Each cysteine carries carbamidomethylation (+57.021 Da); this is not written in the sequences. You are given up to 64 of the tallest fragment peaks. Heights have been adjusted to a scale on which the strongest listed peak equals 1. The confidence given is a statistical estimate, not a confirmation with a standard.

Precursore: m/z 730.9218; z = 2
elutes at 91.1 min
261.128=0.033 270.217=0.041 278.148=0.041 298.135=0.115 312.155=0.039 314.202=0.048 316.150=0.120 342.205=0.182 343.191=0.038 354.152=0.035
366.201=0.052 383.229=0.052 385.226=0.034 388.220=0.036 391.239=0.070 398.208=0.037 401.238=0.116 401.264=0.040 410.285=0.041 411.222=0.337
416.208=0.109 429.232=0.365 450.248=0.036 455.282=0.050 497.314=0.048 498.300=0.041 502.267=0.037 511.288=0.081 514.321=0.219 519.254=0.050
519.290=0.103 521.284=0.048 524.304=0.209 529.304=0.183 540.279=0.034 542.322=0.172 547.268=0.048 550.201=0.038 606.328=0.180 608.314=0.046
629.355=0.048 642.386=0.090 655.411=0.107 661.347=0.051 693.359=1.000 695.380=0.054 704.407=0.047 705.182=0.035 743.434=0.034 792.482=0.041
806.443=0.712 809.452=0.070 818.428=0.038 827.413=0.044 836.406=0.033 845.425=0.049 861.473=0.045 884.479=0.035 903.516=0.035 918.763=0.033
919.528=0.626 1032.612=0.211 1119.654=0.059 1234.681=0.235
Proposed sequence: LLDSLLISSQIMK, probability 99%
Modified residues: none | Theoretical neutral mass: 1459.8320 Da | Precursor mass error: -2.0 ppm | Explained intensity: 70% | Organism: Schizosaccharomyces pombe | Order not fixed by the main ion series: I11-K13
Identified fragments: 693.359 -> y6; 806.443 -> y7; 919.528 -> y8; 429.232 -> b4; 411.222 -> b4-H2O; 1234.681 -> y11; 514.321 -> a5; 1032.612 -> y9; 524.304 -> b5-H2O; 342.205 -> b3; 606.328 -> y5; 542.322 -> b5; 316.150 -> int(LDS); 401.238 -> a4; 655.411 -> b6; 519.290 -> y4; 391.239 -> y3; 1119.654 -> y10; 314.202 -> a3; 502.267 -> y4-NH3; 261.128 -> y2-NH3

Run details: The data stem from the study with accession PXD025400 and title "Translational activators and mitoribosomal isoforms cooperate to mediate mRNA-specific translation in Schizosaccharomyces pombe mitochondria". The origin of the sample is Schizosaccharomyces pombe 927. Sample details: material: mitochondria; extract: anti-cMyc immunoprecipitate. The protein sample was treated with trypsin for digestion. The mass spectrometer used for acquisition was timsTOF Pro.